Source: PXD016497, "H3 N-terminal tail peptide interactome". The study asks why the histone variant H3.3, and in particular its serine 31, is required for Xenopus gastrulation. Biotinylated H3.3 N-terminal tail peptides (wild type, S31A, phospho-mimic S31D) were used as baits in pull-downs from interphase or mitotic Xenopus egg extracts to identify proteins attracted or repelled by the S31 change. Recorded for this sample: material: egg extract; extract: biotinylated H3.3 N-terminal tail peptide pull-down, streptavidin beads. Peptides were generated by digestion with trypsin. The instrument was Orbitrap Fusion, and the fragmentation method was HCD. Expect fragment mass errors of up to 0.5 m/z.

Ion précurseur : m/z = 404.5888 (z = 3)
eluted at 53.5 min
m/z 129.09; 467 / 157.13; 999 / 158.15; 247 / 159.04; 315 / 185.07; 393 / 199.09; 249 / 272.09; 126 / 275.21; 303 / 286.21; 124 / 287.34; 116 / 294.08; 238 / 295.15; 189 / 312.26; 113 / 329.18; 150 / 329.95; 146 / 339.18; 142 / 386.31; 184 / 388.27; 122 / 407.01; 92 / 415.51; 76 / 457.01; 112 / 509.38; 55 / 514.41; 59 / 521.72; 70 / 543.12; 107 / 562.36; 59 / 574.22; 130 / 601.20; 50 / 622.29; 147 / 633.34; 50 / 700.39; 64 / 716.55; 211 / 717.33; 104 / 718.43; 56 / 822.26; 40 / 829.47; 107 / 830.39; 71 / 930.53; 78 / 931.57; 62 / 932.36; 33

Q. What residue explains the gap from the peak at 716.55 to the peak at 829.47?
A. The distance between the peaks is 112.92, which fits the residue mass of leucine or isoleucine (L/I), 113.08.

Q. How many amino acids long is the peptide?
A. 11 residues.

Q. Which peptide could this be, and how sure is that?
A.
1. AIPTIAAWIKK (confident)

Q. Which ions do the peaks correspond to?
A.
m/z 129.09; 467 [y1-H2O+] / 157.13; 999 [a2+] / 158.15; 247 [n/a] / 159.04; 315 [immonium W] / 185.07; 393 [b2+] / 199.09; 249 [n/a] / 272.09; 126 [n/a] / 275.21; 303 [y2+] / 286.21; 124 [n/a] / 287.34; 116 [n/a] / 294.08; 238 [n/a] / 295.15; 189 [n/a] / 312.26; 113 [n/a] / 329.18; 150 [n/a] / 329.95; 146 [n/a] / 339.18; 142 [n/a] / 386.31; 184 [n/a] / 388.27; 122 [y3+] / 407.01; 92 [n/a] / 415.51; 76 [y7++] / 457.01; 112 [n/a] / 509.38; 55 [n/a] / 514.41; 59 [y9++] / 521.72; 70 [n/a] / 543.12; 107 [n/a] / 562.36; 59 [n/a] / 574.22; 130 [y4+] / 601.20; 50 [n/a] / 622.29; 147 [n/a] / 633.34; 50 [n/a] / 700.39; 64 [n/a] / 716.55; 211 [y6+] / 717.33; 104 [n/a] / 718.43; 56 [n/a] / 822.26; 40 [n/a] / 829.47; 107 [y7+] / 830.39; 71 [y7+ isotope] / 930.53; 78 [y8+] / 931.57; 62 [n/a] / 932.36; 33 [n/a]

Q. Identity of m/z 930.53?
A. The peak at m/z 930.53 is the ion y8+, which here means the last 8 residues (TIAAWIKK), charge 1+.